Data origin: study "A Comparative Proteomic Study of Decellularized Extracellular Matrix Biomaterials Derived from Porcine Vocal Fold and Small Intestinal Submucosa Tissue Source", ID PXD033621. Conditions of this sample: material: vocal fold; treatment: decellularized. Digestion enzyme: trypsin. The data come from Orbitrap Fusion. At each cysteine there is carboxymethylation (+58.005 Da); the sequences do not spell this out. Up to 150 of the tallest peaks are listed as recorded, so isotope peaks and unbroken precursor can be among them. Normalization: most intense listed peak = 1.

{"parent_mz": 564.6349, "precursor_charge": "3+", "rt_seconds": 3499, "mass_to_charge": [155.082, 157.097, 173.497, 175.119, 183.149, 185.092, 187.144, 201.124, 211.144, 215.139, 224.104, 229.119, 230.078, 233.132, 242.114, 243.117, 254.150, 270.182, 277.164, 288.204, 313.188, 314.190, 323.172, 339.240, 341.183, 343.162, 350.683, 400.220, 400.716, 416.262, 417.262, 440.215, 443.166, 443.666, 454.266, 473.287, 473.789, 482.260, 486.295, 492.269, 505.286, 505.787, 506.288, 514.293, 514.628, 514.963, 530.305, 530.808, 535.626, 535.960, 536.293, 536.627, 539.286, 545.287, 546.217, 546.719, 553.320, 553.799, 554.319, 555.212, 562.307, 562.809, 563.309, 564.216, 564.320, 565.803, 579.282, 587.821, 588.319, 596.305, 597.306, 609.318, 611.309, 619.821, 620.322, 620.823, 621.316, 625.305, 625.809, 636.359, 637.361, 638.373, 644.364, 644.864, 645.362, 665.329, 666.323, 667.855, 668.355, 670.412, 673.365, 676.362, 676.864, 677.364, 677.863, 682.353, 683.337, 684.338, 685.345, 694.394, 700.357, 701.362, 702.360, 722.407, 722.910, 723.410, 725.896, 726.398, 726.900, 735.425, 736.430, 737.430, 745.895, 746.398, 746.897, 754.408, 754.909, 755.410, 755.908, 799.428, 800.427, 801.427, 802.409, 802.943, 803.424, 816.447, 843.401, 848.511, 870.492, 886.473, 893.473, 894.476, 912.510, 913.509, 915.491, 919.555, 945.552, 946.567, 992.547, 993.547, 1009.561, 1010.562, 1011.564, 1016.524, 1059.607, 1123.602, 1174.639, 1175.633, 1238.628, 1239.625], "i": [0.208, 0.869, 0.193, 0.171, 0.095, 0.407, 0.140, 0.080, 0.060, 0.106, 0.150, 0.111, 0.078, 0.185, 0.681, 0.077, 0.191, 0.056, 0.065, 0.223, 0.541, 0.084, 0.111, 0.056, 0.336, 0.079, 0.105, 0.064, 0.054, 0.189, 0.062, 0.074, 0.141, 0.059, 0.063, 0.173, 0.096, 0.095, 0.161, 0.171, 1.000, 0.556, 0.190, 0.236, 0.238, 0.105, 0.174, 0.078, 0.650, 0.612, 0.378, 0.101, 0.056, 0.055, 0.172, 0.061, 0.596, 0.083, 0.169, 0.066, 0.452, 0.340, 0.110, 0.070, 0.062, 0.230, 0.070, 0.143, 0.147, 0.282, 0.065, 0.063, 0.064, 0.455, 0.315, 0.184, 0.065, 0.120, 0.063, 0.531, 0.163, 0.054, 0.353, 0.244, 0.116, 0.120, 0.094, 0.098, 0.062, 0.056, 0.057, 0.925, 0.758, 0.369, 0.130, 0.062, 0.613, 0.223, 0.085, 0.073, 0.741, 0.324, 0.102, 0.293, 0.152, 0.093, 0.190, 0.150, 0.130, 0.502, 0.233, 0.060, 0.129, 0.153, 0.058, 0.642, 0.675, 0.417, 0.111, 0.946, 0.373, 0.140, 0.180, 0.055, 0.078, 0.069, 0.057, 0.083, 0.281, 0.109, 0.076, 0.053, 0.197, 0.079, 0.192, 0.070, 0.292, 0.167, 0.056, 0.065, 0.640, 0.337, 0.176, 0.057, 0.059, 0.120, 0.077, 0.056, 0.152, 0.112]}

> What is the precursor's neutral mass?
That works out to 1690.883 Da: (m/z − 1.00728) × 3.

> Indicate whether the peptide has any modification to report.
Yes, oxidation on M11.

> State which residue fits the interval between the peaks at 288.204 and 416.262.
The two peaks differ by 128.058; this matches glutamine (Q), residue mass 128.059.

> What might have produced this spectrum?
1) SPGVIDNPLVM[Oxidation]HQLR [99%]

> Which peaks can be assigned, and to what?
155.082 int(PG)
157.097 a2
175.119 y1
183.149 int(PL-CO)
185.092 b2
201.124 int(ID-CO)
211.144 int(PL)
224.104 b3-H2O
229.119 int(ID)
230.078 int(DN)
242.114 b3
243.117 b3 isotope
254.150 int(PGV)
270.182 int(GVI)
277.164 y4++
288.204 y2
313.188 a4
314.190 a4 isotope
323.172 b4-H2O
341.183 b4
343.162 int(IDN)
350.683 y5++
400.220 y6++
416.262 y3
417.262 y3 isotope
440.215 int(IDNP)
454.266 b5
473.287 y8-CH4SO++
473.789 y8-CH4SO++ isotope
482.260 int(PGVID)
505.286 y8++
505.787 y8++ isotope
506.288 y8++ 2nd isotope
530.305 y9-CH4SO++
530.808 y9-CH4SO++ isotope
535.626 y14+++
535.960 y14+++ isotope
536.293 y14+++ 2nd isotope
536.627 y14+++ 3rd isotope
553.320 y4
553.799 y9-NH3++
554.319 y4 isotope
562.307 y9++
562.809 y9++ isotope
563.309 y9++ 2nd isotope
587.821 y10-CH4SO++
588.319 y10-CH4SO++ isotope
596.305 int(PGVIDN)
597.306 int(PGVIDN) isotope
611.309 y10-NH3++
619.821 y10++
620.322 y10++ isotope
620.823 y10++ 2nd isotope
636.359 y5-CH4SO
637.361 y5-CH4SO isotope
644.364 y11-CH4SO++
644.864 y11-CH4SO++ isotope
645.362 y11-CH4SO++ 2nd isotope
665.329 b7-H2O
667.855 y11-NH3++
668.355 y11-NH3++ isotope
676.362 y11++
676.864 y11++ isotope
677.364 y11++ 2nd isotope
677.863 y11++ 3rd isotope
683.337 b7
684.338 b7 isotope
685.345 b7 2nd isotope
700.357 y5
701.362 y5 isotope
702.360 y5 2nd isotope
722.407 y13-CH4SO++
722.910 y13-CH4SO++ isotope
723.410 y13-CH4SO++ 2nd isotope
725.896 y12++
726.398 y12++ isotope
726.900 y12++ 2nd isotope
735.425 y6-CH4SO
736.430 y6-CH4SO isotope
737.430 y6-CH4SO 2nd isotope
745.895 y13-NH3++
746.398 y13-NH3++ isotope
746.897 y13-NH3++ 2nd isotope
754.408 y13++
754.909 y13++ isotope
755.410 y13++ 2nd isotope
755.908 y13++ 3rd isotope
799.428 y6
800.427 y6 isotope
801.427 y6 2nd isotope
848.511 y7-CH4SO
893.473 b9
894.476 b9 isotope
912.510 y7
913.509 y7 isotope
992.547 b10
993.547 b10 isotope
1009.561 y8
1010.562 y8 isotope
1011.564 y8 2nd isotope
1059.607 y9-CH4SO
1123.602 y9
1174.639 y10-CH4SO
1175.633 y10-CH4SO isotope
1238.628 y10
1239.625 y10 isotope